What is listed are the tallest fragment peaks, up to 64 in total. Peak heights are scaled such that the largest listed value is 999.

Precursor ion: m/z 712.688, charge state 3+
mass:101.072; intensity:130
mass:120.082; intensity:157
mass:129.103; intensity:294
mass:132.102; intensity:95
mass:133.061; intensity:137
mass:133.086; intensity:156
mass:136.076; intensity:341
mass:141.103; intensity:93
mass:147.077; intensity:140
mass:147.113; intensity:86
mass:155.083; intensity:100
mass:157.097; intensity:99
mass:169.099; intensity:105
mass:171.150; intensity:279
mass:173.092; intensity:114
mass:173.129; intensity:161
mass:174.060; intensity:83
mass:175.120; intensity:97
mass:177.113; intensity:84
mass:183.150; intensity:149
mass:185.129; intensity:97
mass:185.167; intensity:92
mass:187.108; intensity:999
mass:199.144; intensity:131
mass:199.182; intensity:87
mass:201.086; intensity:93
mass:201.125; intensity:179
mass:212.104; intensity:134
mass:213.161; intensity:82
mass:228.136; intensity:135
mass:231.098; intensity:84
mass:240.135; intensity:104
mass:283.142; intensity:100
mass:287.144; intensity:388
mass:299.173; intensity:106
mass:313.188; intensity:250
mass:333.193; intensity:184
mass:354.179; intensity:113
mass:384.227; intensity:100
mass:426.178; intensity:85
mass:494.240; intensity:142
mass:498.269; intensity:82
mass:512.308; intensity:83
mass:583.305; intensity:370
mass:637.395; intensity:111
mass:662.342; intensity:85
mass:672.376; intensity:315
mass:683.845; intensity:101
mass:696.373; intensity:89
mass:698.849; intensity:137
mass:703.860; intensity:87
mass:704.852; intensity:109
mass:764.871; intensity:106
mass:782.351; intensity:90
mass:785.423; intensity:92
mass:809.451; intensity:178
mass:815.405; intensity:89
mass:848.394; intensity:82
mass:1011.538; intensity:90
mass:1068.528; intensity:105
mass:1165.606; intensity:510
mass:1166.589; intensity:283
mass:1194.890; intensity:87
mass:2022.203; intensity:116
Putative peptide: (ac)-MISGGGGAGVAAPGGPGQPLEWK
How sure: 90%
Competing matches: none in contention
Modified residues: acetylation on the N-terminus | Elemental formula: C94H146N26O29S | Explained intensity: 33% | Cleavages seen: 8 of 22 | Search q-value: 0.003 | Neutral mass: 2135.042 Da | Order taken from the database: S3-A12, G15-Q18, P19-E21
Identified fragments:
ion	m/z
y1	147.113
y2	333.193
y5	672.376
y9	1011.538
y11	1165.606
y11^2+	583.305
b1	174.060
b2	287.144
b13	1068.528
y1-H2O	129.103
int(PGG)	212.104
int(AGV)	228.136
int(AAP)	240.135
int(PGQ)	283.142
int(AGVA)	299.173
int(PGGPGQ)	494.240
imm Q	101.072

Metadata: The sample originates from Marchantia polymorpha. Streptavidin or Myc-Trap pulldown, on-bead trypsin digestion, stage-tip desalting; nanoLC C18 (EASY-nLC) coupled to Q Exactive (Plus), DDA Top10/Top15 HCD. Enzyme: trypsin. Fragmentation was carried out by HCD, with Q Exactive as the instrument.